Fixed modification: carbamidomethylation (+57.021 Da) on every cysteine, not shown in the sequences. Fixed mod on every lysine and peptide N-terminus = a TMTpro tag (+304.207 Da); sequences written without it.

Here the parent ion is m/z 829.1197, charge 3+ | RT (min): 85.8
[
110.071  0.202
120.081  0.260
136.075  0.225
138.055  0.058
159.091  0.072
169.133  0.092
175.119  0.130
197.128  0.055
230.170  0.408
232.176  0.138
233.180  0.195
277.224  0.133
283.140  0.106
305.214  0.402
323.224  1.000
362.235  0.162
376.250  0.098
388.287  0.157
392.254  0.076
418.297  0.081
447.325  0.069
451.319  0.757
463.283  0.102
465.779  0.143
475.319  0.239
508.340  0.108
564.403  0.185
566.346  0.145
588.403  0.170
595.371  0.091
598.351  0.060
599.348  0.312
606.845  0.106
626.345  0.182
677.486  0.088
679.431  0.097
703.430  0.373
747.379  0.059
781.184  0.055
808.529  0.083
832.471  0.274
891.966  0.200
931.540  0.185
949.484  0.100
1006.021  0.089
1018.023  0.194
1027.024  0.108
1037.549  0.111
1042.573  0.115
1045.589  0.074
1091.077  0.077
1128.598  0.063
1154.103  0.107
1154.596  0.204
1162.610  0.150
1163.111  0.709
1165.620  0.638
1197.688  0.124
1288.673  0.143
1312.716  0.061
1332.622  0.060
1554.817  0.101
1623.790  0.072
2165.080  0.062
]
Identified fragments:
y1 +K	451.319
y2 +N[+0.9840]	566.346
y3 +I	679.431
y7	1197.688
y7^2	599.348
y8 +D	1312.716
y10 +NQ	1554.817
y12^2 +EV	891.966
y13^2 +D	949.484
y14^2 +I	1006.021
b1 +G	362.235
b2 +L	475.319
b3 +I	588.403
b4 +D	703.430
b5 +E	832.471
b6 +V	931.540
b7 +N	1045.589
b9 +QD	1288.673
b15^2	1018.023
a2	447.325
Imm-F	120.081
tag ion	305.214
Top hit: GLIDEVNQDFTNRIN[+0.9840]K
Assignment confidence: high, 99%
Modified residues: deamidation on N15 | Monoisotopic mass: 2484.3469 Da | Precursor mass error: -3.9 ppm | Backbone bonds with an ion: 12 of 15

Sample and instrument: The biological material was derived from Homo sapiens. Digestion: trypsin. Measured on Orbitrap Exploris 480 (HCD).